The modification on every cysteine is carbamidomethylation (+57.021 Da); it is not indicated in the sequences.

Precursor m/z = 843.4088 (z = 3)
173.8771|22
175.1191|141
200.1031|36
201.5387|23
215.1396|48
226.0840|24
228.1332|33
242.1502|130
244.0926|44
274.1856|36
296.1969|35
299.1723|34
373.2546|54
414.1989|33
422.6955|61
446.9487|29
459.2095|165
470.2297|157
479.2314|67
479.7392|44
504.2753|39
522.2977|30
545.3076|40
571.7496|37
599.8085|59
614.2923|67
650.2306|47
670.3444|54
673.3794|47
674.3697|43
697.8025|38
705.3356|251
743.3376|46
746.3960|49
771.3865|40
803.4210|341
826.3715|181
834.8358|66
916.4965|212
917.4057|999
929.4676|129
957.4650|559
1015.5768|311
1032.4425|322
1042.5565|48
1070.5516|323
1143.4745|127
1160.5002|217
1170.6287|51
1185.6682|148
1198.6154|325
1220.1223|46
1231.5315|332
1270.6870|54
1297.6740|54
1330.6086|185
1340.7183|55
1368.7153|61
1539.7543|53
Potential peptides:
1. NRDVEETLLQVAQDPDCGDVVR 0.99
Modified residues: only the fixed ones; Chemical formula: C103H170N32O40S; Calculated monoisotopic mass: 2527.1973 Da; Precursor mass error: +2.9 ppm; Intensity explained: 75%; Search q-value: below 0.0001; Protein's organism: Mus musculus; Precursor neutral mass: 2527.205 Da; Order taken from the database: N1-E5, P15-D16, G18-D19
Matched peaks:
m/z 175.1191: y1+
m/z 200.1031: int. AQ
m/z 215.1396: int. TL
m/z 228.1332: int. QV
m/z 242.1502: int. LQ
m/z 244.0926: int. QD
m/z 274.1856: y2+
m/z 299.1723: int. QVA
m/z 373.2546: y3+
m/z 414.1989: int. VAQD
m/z 422.6955: b7++
m/z 459.2095: y8++
m/z 470.2297: b8-H2O++
m/z 479.2314: b8++
m/z 545.3076: y5+
m/z 571.7496: y10-H2O++
m/z 599.8085: b10++
m/z 614.2923: b5+
m/z 705.3356: y6+
m/z 743.3376: b6+
m/z 826.3715: b7-H2O+
m/z 917.4057: y8+
m/z 929.4676: a8+
m/z 957.4650: b8+
m/z 1032.4425: y9+
m/z 1042.5565: a9+
m/z 1070.5516: b9+
m/z 1143.4745: y10-NH3+
m/z 1160.5002: y10+
m/z 1198.6154: b10+
m/z 1231.5315: y11+
m/z 1297.6740: b11+
m/z 1330.6086: y12+
m/z 1340.7183: a12+
m/z 1368.7153: b12+

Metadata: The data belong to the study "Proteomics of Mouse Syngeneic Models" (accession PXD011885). Taxon: Mus musculus. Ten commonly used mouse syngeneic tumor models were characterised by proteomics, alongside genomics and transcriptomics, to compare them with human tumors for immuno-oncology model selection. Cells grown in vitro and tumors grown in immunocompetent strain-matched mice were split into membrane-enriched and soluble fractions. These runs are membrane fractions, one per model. Conditions of this sample: strain: LLCsr; tumor type: lung cancer; extract: membrane-enriched fraction. Protein digestion was performed with trypsin. Spectra were acquired by HCD fragmentation; the instrument was Q Exactive.